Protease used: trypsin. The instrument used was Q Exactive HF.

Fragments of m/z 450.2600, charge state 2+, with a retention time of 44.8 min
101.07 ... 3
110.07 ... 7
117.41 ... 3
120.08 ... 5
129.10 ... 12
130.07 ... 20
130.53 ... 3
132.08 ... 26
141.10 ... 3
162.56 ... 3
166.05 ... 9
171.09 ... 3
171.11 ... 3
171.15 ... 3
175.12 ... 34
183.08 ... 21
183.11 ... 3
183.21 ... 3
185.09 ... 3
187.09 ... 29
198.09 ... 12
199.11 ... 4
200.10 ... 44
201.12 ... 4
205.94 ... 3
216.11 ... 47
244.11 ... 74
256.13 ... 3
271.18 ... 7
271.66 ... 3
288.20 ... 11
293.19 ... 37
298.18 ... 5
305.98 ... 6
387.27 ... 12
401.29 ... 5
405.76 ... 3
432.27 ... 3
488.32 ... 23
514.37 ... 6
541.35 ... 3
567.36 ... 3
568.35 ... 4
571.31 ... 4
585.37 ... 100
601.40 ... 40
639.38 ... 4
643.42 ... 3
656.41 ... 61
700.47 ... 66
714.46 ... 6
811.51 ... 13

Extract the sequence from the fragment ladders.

The precursor ion at m/z 450.2600 carries charge 2+, so its neutral mass is 898.505 Da.

y ladder from the C-terminus, baseline water + proton = 19.018:
y1 175.12: +156.10 = R
y2 288.20: +113.08 = L/I
y3 387.27: +99.07 = V
y4 488.32: +101.05 = T
y5 585.37: +97.05 = P
y6 656.41: +71.04 = A
Final y -> MH+: 243.10 = perhaps D + K, or D + Q, or E + N, or G + W (order unknown)

From these steps alone: <243.10>APTVLR. L stands for leucine or isoleucine, which have the same mass.

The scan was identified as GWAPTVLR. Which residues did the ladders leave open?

GW weighs 243.101, for the gap of 243.10.
Total: 898.502 Da calculated, 898.505 Da from the precursor.

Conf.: confident
Assigned peaks: 171.11 = internal PT-CO | 175.12 = y1 | 183.11 = internal TV-H2O | 199.11 = internal PT | 201.12 = internal TV | 216.11 = a2 | 244.11 = b2 | 271.18 = y2-NH3 | 288.20 = y2 | 293.19 = y5++ | 298.18 = internal PTV | 387.27 = y3 | 488.32 = y4 | 567.36 = y5-H2O | 568.35 = y5-NH3 | 585.37 = y5 | 639.38 = y6-NH3 | 656.41 = y6
Probably co-isolated: AQVSLLIR, 2+, precursor 450.29. Ions: 200.10 = b2 | 401.29 = y3 | 514.37 = y4 | 601.40 = y5 | 700.47 = y6